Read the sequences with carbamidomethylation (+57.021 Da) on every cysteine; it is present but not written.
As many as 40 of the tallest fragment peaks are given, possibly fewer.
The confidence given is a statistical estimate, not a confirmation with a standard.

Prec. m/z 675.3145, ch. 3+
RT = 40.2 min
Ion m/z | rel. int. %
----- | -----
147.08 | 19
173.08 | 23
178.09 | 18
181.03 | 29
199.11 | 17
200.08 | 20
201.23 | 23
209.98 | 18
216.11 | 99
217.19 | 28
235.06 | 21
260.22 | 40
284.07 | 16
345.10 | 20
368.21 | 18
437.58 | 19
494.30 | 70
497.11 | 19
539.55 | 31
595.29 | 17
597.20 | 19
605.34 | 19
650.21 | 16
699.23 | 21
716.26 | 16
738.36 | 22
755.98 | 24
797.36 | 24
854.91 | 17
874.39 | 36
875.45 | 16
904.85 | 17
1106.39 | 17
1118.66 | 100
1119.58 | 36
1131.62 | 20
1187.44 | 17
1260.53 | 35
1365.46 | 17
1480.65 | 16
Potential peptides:
1) SQTNLDSCPFHDQPHLK (prob. 99%)
Modifications: only the fixed ones; Chemical formula: C86H130N26O29S; Cleavages seen: 8 of 16; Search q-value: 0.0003; Precursor neutral mass: 2022.922 Da
Explained peaks:
  147.08 y(1)+
  260.22 y(2)+
  494.30 y(4)+
  874.39 y(7)+
  1118.66 y(9)+
  1480.65 y(12)+
  797.36 y(13)++
  904.85 y(15)++
  216.11 b(2)+
  605.34 y(5)-NH3+
  199.11 b(2)-NH3+ or y(3)++
  875.45 y(7)+ isotope
  1119.58 y(9)+ isotope

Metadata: For digestion, trypsin was used. Fragmentation type: HCD. The fragment scans are low resolution (about ±0.5 m/z).